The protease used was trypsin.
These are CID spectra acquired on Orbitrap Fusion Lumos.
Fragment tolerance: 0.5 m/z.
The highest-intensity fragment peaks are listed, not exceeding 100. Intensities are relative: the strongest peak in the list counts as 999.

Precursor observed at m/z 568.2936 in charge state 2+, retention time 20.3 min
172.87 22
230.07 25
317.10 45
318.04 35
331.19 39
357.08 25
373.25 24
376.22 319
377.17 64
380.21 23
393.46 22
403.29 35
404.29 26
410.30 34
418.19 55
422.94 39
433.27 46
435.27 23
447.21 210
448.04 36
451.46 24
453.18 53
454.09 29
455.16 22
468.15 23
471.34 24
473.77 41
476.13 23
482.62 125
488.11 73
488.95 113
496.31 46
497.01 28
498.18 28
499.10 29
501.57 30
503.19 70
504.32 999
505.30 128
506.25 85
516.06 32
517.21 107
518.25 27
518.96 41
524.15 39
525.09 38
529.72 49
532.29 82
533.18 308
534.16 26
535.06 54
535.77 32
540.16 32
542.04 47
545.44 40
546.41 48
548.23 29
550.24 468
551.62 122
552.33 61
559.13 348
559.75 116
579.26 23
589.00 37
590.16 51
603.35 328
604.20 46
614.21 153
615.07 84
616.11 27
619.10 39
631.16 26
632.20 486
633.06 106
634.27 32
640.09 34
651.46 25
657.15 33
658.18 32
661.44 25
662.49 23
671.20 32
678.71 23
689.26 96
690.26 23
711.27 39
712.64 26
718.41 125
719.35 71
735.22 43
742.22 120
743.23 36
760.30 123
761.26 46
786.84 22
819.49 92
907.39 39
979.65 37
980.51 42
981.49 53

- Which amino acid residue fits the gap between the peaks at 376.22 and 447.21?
  Taking the difference yields 70.99, in agreement with alanine (A), residue mass 71.04.

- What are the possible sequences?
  {"DSNTDVGAK[TMT6plex]": "very high"}

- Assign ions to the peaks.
  y(1) = 376.22; y(2) = 447.21; y(3) = 504.32; y(4) = 603.35; y(5) = 718.41; y(6) = 819.49; b(3) = 317.10; b(4) = 418.19; b(5) = 533.18; b(6) = 632.20; b(7) = 689.26; b(8) = 760.30; b(6)-18 = 614.21; b(8)-18 = 742.22; precursor-18^2+ = 559.13; y(1) iso1 = 377.17; y(2) iso1 = 448.04; y(3) iso1 = 505.30; b(5) iso1 = 534.16; b(6) iso1 = 633.06; b(7) iso1 = 690.26; y(5) iso1 = 719.35; b(8) iso1 = 761.26

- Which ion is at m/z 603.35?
  The ion y(4) gives the peak at m/z 603.35; it corresponds to the last 4 residues (VGAK), charge 1+.

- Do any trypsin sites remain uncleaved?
  There are none.

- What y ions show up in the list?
  y1, y2, y3, y4, y5 and y6.

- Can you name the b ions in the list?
  b3, b4, b5, b6, b7 and b8.